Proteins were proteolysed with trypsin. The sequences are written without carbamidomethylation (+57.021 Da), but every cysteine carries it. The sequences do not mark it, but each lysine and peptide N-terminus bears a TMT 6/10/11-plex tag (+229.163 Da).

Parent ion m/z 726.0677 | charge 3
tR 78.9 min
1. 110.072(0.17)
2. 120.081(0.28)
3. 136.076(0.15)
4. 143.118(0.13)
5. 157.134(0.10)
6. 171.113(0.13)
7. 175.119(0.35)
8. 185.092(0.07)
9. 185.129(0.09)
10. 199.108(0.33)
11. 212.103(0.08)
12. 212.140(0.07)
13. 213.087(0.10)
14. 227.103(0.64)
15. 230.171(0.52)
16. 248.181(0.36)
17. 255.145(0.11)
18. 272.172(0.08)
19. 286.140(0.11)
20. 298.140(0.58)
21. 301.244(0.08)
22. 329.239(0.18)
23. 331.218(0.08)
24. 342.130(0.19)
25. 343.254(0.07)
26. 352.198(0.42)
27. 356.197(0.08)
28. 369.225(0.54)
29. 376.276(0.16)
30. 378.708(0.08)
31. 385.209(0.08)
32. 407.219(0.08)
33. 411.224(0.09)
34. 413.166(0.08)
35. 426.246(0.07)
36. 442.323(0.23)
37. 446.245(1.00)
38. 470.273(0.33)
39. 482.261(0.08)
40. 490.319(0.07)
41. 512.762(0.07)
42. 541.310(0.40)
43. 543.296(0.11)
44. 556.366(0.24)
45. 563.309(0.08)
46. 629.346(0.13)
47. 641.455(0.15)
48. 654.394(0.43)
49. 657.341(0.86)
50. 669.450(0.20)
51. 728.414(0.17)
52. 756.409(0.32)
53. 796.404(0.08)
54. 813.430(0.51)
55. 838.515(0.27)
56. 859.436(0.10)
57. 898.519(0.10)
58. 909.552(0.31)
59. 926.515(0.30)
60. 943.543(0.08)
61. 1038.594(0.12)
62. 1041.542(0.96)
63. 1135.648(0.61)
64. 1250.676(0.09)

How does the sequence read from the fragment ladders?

Precursor neutral mass is 2175.181 Da (m/z 726.0677, charge state 3+).

y ions in order from the C-terminus, measured from water plus a proton (19.018):
y1 175.119: +156.101 = R
y2 272.172: +97.053 = P
y3 369.225: +97.053 = P
y4 470.273: +101.048 = T
y5 541.310: +71.037 = A
y6 654.394: +113.084 = L/I
y8 838.515: +184.121 = maybe A + L/I; order not shown
y9 909.552: +71.037 = A
y10 1038.594: +129.042 = E
y11 1135.648: +97.054 = P
y12 1250.676: +115.028 = D
The gap from the last y ion to the whole peptide (MH+) is 925.51, which corresponds to residues not identified by this step

The b series is read from the N-terminus and starts from a proton (1.007):
b1 331.218: +330.211 = T with the terminal +229.16
b2 446.245: +115.027 = D
b3 543.296: +97.051 = P
b4 657.341: +114.045 = N
b5 756.409: +99.068 = V
b6 813.430: +57.021 = G
b7 926.515: +113.085 = L/I
b8 1041.542: +115.027 = D

Together the steps give TDPNVGLDPEA{184.121}LATPPR, with each open stretch written as its mass. Any L could be I.

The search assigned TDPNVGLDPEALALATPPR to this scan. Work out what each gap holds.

184.121 = LA (calculated 184.121)
Its calculated mass is 2175.174 Da, and the precursor gives 2175.181.

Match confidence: 99%
Peak identities:
  143.118 int(GL-CO)
  157.134 int(AL-CO)
  171.113 int(GL)
  175.119 y1
  185.092 int(DP-CO)
  185.129 int(AL)
  199.108 int(TP)
  212.103 int(PN)
  213.087 int(DP)
  227.103 int(PE)
  230.171 intact tag
  255.145 y2-NH3
  272.172 y2
  286.140 int(GLD)
  298.140 int(PEA)
  331.218 b1
  342.130 int(DPE)
  352.198 y3-NH3
  369.225 y3
  385.209 int(VGLD)
  411.224 int(PEAL)
  413.166 int(DPEA)
  446.245 b2
  470.273 y4
  482.261 int(PEALA)
  541.310 y5
  543.296 b3
  629.346 a4
  654.394 y6
  657.341 b4
  728.414 a5
  756.409 b5
  796.404 b6-NH3
  813.430 b6
  838.515 y8
  898.519 a7
  909.552 y9
  926.515 b7
  1038.594 y10
  1041.542 b8
  1135.648 y11
  1250.676 y12